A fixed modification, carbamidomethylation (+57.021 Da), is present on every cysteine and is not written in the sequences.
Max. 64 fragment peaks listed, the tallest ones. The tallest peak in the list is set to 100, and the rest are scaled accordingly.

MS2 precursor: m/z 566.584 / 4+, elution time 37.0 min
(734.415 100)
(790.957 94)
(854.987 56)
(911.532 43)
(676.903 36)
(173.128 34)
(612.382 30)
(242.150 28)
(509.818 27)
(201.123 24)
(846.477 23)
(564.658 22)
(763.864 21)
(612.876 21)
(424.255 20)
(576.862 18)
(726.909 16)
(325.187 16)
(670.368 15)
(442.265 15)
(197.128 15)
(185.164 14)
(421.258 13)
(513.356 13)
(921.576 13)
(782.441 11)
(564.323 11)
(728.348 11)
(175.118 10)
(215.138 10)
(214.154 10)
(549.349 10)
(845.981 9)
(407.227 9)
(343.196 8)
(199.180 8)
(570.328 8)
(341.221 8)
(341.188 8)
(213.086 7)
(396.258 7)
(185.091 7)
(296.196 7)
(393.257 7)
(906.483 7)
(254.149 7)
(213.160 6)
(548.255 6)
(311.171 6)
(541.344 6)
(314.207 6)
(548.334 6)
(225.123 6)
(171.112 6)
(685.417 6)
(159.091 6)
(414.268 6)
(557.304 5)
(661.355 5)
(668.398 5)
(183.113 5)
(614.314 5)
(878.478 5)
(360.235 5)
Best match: AGITVIQIDEAALREGLPLRK
Match confidence: 99%
Formula: C100H175N29O30
Calculated monoisotopic mass: 2262.3060 Da
Backbone bonds with an ion: 10 of 20
Residues whose order the peaks leave open: A1-I3, L13-K21
Fragment annotation: int GI at 171.112, int TV-CO at 173.128, int TV-H2O at 183.113, int VI-CO at 185.164, int IT-H2O at 197.128, int TV at 201.123, int VI at 213.160, a3 at 214.154, int IT at 215.138, b3 at 242.150, int ITV-H2O at 296.196, int ITV at 314.207, b4-H2O at 325.187, b4 at 343.196, a5 at 414.268, b5-H2O at 424.255, b5 at 442.265, y9(2+) at 541.344, y15(3+) at 570.328, y10(2+) at 576.862, y11(2+) at 612.382, y12(2+) at 676.903, y13(2+) at 734.415, y14-NH3(2+) at 782.441, y14(2+) at 790.957, y15-H2O(2+) at 845.981, y15-NH3(2+) at 846.477, y15(2+) at 854.987

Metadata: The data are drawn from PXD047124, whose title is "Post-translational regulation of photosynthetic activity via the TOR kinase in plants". The sample originates from Nicotiana benthamiana. Recorded for this sample: material: leaf; treatment: vehicle (DMSO). The proteins had been digested by trypsin. Tandem mass spectra were obtained on Q Exactive by means of HCD fragmentation.